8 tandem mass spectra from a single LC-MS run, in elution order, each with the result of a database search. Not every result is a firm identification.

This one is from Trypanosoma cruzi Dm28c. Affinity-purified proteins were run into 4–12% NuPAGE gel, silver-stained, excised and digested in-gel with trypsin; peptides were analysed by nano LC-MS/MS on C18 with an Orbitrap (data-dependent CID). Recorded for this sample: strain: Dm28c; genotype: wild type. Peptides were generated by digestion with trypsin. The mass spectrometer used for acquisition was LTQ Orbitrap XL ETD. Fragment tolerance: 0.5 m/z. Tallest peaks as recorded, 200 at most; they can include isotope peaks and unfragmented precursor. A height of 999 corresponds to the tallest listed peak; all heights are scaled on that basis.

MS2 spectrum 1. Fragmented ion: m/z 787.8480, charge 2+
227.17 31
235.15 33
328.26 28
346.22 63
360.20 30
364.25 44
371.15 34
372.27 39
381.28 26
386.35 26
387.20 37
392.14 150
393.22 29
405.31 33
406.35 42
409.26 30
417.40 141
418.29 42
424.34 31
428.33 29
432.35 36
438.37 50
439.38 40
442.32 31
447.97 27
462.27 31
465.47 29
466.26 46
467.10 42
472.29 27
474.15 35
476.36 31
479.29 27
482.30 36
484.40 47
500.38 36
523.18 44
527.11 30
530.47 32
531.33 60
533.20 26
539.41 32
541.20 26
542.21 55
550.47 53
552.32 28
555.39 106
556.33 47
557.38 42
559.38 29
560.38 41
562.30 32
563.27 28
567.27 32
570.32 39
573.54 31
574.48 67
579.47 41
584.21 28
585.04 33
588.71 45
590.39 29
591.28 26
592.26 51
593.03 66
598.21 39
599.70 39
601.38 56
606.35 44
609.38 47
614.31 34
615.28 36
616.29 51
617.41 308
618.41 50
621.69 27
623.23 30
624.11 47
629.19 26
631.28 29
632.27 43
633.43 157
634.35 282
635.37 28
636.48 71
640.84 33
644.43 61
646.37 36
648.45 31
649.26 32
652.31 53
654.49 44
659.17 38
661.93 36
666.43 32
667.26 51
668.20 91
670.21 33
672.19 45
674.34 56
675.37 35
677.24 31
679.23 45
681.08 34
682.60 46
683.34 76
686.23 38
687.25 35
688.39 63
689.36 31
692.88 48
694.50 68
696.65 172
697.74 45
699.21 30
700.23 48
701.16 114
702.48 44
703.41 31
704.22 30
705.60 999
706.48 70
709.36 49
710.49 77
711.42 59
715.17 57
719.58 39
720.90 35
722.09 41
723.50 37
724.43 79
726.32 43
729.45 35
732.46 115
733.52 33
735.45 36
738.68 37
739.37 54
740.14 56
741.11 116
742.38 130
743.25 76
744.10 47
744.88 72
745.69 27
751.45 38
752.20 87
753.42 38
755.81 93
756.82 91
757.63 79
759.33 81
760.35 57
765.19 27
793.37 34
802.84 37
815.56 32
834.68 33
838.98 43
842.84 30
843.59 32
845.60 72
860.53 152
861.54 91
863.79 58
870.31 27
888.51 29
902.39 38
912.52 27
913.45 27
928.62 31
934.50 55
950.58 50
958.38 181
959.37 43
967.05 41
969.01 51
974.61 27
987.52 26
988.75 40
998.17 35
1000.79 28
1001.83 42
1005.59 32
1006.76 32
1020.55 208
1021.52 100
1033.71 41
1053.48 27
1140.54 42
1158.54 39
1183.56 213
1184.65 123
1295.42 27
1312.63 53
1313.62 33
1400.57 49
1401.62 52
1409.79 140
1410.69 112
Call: (fo)-HPEYC(cam)QDSLLER
Posterior probability: 90%
Competing matches: none
Bond coverage: 10 of 11; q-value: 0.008
Peak assignments: 235.15 is a2; 364.25 is a3; 392.14 is b3; 393.22 is b3 isotope; 417.40 is y3; 418.29 is y3 isotope; 530.47 is y4; 555.39 is b4; 556.33 is b4 isotope; 617.41 is y5; 618.41 is y5 isotope; 701.16 is b11 2+; 705.60 is y11 2+; 732.46 is y6; 733.52 is y6 isotope; 860.53 is y7; 861.54 is y7 isotope; 958.38 is b7; 959.37 is b7 isotope; 1020.55 is y8; 1021.52 is y8 isotope; 1140.54 is b9-H2O; 1158.54 is b9; 1183.56 is y9; 1184.65 is y9 isotope; 1312.63 is y10; 1313.62 is y10 isotope; 1400.57 is b11; 1401.62 is b11 isotope; 1409.79 is y11; 1410.69 is y11 isotope

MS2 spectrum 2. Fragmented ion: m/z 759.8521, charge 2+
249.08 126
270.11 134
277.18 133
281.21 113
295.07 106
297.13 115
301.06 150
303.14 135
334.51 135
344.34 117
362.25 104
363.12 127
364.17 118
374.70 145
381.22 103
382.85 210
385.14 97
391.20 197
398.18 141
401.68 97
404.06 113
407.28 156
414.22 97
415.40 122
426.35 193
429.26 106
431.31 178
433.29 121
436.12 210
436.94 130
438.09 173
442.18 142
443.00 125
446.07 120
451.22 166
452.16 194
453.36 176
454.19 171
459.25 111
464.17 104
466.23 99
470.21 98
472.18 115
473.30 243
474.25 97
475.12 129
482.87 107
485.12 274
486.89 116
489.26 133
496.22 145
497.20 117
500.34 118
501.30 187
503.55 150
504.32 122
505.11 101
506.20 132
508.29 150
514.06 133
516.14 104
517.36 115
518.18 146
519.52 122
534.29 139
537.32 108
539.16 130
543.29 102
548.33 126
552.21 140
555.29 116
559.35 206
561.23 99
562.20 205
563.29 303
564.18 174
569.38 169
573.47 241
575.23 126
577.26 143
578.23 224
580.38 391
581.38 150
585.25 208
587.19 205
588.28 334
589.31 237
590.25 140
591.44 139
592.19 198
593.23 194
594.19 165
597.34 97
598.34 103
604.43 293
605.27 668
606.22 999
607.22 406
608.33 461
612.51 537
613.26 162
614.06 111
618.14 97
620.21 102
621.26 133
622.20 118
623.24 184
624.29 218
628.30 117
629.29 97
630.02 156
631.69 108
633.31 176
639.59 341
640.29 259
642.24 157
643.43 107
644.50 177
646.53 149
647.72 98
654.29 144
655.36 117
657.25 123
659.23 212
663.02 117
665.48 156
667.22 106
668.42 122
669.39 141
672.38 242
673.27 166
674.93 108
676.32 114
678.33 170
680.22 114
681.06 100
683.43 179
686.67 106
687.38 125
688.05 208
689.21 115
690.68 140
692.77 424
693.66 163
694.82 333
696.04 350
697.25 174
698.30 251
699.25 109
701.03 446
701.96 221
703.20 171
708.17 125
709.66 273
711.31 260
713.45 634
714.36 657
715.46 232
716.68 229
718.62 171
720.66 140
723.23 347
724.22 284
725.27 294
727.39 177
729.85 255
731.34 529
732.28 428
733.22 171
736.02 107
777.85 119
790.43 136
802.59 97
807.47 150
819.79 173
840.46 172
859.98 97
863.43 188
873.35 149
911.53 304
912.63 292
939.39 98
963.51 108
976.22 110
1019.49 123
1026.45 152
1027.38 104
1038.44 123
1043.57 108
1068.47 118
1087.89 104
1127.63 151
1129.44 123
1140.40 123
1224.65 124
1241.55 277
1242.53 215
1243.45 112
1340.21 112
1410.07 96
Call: IYNTDAEMFANTK picked at isotope +1
Posterior probability: 85%
Competing matches: none
Bond coverage: 9 of 12; Source protein: Uncharacterized protein (TCDM_00985, V5BVF7); Taxon: Trypanosoma cruzi
Peak assignments: 277.18 is b2; 362.25 is y3; 391.20 is b3; 433.29 is y4; 580.38 is y5; 581.38 is y5 isotope; 678.33 is b6; 711.31 is y6; 807.47 is b7; 840.46 is y7; 911.53 is y8; 1026.45 is y9; 1027.38 is y9 isotope; 1127.63 is y10; 1241.55 is y11; 1242.53 is y11 isotope

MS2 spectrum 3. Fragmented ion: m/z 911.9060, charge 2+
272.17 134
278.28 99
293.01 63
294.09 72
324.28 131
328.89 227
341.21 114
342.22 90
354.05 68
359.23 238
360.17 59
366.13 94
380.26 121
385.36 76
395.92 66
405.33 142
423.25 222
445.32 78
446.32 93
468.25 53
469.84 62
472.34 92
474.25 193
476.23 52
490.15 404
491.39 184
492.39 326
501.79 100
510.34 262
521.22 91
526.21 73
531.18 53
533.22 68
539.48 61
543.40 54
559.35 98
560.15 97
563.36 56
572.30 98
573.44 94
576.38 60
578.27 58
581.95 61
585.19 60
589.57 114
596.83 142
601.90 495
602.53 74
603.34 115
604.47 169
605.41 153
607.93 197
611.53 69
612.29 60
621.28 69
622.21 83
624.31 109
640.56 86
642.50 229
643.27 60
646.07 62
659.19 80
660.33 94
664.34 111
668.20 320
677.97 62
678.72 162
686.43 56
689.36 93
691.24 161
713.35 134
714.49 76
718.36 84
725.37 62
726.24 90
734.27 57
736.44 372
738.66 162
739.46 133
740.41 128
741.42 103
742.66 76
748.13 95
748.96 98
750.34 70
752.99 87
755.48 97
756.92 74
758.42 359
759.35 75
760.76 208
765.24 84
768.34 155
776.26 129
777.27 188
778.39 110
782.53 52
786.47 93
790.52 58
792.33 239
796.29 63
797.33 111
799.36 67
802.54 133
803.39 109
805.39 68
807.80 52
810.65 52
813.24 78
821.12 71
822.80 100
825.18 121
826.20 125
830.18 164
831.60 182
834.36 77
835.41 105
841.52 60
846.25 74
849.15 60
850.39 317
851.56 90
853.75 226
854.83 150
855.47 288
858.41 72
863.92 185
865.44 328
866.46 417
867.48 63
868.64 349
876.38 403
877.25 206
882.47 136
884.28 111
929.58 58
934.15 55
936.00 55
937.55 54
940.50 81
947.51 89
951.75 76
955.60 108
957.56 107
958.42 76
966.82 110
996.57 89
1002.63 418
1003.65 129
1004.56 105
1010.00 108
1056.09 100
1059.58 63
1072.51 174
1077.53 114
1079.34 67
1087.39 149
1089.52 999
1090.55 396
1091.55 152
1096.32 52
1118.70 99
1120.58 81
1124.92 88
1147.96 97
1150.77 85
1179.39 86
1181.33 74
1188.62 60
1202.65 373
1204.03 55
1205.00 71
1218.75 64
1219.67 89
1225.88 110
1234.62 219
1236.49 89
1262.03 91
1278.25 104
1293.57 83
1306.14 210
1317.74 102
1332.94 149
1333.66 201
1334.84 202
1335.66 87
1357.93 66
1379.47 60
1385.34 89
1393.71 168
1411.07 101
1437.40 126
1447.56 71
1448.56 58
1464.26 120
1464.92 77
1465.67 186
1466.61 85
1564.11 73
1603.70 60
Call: not identified

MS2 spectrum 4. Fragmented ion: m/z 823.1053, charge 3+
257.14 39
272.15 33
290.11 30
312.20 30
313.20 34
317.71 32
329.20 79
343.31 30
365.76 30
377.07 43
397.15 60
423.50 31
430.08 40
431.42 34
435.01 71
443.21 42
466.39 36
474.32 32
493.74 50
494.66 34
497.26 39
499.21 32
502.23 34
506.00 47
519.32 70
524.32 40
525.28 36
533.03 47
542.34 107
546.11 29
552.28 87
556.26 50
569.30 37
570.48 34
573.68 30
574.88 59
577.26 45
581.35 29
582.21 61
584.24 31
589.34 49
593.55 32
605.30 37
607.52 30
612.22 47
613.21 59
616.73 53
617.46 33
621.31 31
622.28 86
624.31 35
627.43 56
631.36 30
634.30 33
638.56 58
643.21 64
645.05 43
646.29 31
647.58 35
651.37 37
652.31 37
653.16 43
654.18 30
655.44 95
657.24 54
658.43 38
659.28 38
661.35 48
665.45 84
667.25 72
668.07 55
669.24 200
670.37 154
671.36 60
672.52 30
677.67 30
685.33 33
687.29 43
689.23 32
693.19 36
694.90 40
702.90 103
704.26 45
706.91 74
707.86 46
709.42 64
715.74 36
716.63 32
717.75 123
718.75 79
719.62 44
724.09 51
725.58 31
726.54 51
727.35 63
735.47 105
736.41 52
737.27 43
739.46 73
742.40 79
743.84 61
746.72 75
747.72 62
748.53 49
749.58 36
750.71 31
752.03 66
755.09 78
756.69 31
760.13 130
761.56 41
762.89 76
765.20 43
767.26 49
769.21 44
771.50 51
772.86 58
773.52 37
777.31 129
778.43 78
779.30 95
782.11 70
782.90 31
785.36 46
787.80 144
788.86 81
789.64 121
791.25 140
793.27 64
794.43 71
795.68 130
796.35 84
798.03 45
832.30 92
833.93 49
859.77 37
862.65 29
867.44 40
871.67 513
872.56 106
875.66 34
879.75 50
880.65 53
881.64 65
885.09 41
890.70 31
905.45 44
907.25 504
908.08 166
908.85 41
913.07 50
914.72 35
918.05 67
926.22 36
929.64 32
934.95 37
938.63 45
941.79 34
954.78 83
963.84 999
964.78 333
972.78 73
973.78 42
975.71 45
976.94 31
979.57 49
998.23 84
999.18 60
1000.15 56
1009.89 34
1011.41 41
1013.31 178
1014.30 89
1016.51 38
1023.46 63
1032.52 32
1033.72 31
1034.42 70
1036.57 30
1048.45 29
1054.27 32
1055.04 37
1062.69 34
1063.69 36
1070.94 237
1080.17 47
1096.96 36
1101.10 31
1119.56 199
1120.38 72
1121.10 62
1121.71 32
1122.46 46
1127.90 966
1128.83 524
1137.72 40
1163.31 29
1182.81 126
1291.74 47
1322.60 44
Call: unassigned

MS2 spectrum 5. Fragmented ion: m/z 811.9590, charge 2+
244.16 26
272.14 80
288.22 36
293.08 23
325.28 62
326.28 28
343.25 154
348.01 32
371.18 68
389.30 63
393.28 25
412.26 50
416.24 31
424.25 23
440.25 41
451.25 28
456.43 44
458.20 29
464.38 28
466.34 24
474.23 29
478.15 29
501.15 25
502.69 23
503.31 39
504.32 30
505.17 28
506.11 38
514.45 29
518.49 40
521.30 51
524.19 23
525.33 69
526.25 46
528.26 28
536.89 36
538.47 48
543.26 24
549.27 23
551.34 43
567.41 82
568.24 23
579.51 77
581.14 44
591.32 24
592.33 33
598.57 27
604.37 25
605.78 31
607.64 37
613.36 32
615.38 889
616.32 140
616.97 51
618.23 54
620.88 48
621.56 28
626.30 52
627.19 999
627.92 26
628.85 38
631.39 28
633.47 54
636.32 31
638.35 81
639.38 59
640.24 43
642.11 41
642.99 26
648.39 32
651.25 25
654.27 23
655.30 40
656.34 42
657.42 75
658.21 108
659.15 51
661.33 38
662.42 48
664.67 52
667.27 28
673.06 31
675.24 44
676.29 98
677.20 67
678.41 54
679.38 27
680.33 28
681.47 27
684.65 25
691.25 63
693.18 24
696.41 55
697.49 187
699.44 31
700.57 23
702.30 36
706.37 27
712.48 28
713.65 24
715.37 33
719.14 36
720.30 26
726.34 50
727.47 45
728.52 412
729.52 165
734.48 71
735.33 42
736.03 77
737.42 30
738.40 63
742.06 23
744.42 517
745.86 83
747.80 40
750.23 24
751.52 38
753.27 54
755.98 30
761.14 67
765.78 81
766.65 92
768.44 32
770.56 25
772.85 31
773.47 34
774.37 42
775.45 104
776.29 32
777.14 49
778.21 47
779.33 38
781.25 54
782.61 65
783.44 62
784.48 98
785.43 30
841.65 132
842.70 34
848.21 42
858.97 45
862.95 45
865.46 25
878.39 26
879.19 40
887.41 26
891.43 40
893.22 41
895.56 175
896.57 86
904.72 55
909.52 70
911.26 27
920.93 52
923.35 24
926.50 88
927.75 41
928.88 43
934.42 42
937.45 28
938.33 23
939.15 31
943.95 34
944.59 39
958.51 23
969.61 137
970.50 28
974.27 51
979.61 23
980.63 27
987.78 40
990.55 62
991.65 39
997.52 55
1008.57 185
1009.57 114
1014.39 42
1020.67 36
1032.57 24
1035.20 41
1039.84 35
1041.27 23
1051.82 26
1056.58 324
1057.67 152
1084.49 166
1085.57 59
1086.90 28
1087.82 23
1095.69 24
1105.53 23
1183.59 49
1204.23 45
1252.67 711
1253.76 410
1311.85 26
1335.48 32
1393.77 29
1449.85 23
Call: VN(deam)GVPVSQILPETLR
Posterior probability: 95%
Competing matches: none
Bond coverage: 9 of 14; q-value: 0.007; Source protein: 40S ribosomal protein S16 (TCDM_14278, V5BQ45); Taxon: Trypanosoma cruzi
Peak assignments: 244.16 is a3; 272.14 is b3; 288.22 is y2; 343.25 is a4; 389.30 is y3; 440.25 is a5; 451.25 is b5-NH3; 567.41 is b6; 568.24 is b6 isotope; 615.38 is y5; 616.32 is y5 isotope; 627.19 is y11 2+; 636.32 is b7-H2O; 676.29 is y12 2+; 728.52 is y6; 729.52 is y6 isotope; 841.65 is y7; 842.70 is y7 isotope; 895.56 is b9; 896.57 is b9 isotope; 969.61 is y8; 970.50 is y8 isotope; 990.55 is b10-H2O; 1008.57 is b10; 1009.57 is b10 isotope; 1056.58 is y9; 1057.67 is y9 isotope; 1252.67 is y11; 1253.76 is y11 isotope

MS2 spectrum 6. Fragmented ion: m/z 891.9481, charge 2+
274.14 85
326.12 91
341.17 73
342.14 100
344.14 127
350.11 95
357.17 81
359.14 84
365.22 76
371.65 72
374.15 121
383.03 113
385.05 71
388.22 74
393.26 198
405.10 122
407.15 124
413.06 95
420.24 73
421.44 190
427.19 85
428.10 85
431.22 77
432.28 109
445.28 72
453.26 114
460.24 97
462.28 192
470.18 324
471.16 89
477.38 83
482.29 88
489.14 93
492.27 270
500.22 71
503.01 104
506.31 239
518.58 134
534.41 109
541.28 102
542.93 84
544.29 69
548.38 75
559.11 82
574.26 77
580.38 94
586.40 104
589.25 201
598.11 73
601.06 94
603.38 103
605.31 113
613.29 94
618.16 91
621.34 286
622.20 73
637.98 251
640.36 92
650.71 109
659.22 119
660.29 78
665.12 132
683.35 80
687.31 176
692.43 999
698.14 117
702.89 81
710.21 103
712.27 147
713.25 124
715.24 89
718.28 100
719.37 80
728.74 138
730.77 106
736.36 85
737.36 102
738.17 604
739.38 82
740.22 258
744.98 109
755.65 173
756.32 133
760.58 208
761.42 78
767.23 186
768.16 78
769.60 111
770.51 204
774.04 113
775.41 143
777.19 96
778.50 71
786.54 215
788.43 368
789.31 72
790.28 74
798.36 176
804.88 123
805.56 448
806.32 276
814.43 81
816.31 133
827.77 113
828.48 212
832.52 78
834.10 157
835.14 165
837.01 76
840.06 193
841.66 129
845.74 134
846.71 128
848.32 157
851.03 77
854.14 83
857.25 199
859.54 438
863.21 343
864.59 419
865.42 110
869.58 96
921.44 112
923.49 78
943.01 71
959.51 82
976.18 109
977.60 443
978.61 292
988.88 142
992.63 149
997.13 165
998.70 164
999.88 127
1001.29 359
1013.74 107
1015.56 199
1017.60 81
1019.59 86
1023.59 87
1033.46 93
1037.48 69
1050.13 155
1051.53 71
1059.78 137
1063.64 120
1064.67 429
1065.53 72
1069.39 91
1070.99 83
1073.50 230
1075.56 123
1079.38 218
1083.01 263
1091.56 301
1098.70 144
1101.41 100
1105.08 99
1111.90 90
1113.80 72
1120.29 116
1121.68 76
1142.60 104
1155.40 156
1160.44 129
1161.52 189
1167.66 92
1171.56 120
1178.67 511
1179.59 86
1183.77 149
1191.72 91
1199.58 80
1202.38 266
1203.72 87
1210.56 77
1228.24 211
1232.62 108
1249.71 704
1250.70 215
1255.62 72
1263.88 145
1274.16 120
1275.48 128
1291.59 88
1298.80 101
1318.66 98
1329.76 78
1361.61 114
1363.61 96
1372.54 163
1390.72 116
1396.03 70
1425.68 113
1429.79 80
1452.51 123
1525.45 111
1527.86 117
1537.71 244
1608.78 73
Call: AVCM(ox)IANSTAIAEVFAR
Posterior probability: 99%
Competing matches: none
Bond coverage: 12 of 16
Peak assignments: 274.14 is b3; 393.26 is y3; 492.27 is y4; 506.31 is a5; 603.38 is y5-H2O; 605.31 is b6; 621.34 is y5; 622.20 is y5 isotope; 692.43 is y6; 719.37 is b7; 778.50 is a8; 788.43 is b8-H2O or y7-NH3; 805.56 is y7; 859.54 is y8-NH3; 977.60 is y9; 978.61 is y9 isotope; 1064.67 is y10; 1065.53 is y10 isotope; 1091.56 is b11; 1178.67 is y11; 1179.59 is y11 isotope; 1249.71 is y12; 1250.70 is y12 isotope; 1291.59 is b13; 1390.72 is b14; 1537.71 is b15; 1608.78 is b16

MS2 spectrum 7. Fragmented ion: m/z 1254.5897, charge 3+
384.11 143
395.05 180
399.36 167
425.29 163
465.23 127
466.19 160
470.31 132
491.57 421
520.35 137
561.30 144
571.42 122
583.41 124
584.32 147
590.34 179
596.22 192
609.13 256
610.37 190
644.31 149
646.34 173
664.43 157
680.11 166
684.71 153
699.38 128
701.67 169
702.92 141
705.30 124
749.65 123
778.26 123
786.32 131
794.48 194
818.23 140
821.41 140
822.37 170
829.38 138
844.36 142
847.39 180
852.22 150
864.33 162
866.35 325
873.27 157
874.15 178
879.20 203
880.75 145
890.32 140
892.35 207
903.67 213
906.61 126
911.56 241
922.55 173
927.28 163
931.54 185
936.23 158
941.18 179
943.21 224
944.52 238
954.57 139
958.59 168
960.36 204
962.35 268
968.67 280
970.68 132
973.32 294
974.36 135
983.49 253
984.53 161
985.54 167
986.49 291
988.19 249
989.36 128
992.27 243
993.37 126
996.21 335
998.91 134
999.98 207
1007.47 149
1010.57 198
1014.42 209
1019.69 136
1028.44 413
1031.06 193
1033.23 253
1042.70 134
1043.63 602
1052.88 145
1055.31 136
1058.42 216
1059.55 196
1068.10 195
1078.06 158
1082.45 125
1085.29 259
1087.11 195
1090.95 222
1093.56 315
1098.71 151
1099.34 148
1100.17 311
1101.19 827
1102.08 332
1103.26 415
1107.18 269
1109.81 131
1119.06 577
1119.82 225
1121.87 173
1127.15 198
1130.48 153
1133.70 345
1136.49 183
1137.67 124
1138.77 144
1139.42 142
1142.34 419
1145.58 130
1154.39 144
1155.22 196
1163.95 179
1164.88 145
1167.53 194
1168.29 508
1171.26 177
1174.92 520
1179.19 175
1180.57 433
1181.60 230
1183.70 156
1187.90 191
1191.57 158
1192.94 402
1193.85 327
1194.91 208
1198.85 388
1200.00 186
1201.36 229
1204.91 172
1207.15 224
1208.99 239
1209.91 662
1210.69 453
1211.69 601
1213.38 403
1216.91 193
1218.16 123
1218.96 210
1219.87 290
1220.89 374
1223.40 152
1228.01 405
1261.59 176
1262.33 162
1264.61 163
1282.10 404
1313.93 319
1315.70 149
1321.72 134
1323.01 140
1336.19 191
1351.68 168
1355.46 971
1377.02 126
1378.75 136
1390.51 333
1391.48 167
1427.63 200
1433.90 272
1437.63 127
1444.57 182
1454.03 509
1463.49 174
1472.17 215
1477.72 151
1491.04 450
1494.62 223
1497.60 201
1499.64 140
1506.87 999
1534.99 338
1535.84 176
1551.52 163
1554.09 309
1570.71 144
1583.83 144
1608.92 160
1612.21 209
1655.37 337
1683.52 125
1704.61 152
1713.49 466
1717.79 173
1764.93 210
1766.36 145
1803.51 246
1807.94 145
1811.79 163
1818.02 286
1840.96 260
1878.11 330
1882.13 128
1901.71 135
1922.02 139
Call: unassigned

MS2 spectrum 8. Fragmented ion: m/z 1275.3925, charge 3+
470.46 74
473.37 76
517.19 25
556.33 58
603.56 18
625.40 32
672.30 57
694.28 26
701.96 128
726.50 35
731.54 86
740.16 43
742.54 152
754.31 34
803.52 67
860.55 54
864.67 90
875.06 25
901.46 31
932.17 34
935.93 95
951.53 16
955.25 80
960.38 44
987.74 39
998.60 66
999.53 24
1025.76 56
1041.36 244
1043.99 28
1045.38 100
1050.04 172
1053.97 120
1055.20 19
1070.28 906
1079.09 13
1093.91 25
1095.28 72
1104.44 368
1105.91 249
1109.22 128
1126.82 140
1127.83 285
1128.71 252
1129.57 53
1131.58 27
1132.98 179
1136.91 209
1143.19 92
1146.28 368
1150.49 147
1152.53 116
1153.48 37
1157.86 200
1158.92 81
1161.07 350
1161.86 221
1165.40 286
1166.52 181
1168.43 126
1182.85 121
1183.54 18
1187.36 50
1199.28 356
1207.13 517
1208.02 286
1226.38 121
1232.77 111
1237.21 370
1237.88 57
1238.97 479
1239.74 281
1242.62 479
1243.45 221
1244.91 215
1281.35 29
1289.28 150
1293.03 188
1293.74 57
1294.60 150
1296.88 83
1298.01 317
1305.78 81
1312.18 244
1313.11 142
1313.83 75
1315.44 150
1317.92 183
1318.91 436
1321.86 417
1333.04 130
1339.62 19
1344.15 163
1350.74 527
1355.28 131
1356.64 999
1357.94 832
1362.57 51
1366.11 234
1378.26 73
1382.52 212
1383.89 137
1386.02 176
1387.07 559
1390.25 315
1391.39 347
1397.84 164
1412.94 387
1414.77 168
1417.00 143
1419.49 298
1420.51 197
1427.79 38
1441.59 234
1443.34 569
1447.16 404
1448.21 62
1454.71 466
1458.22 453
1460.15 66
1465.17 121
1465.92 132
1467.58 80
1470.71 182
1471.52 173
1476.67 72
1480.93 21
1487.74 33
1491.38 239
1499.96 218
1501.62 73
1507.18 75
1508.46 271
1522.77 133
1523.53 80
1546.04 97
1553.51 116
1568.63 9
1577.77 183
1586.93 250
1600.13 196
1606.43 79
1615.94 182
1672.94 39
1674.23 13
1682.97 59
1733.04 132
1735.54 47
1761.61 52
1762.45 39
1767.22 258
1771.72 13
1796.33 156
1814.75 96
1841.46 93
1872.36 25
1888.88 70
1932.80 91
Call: no reliable match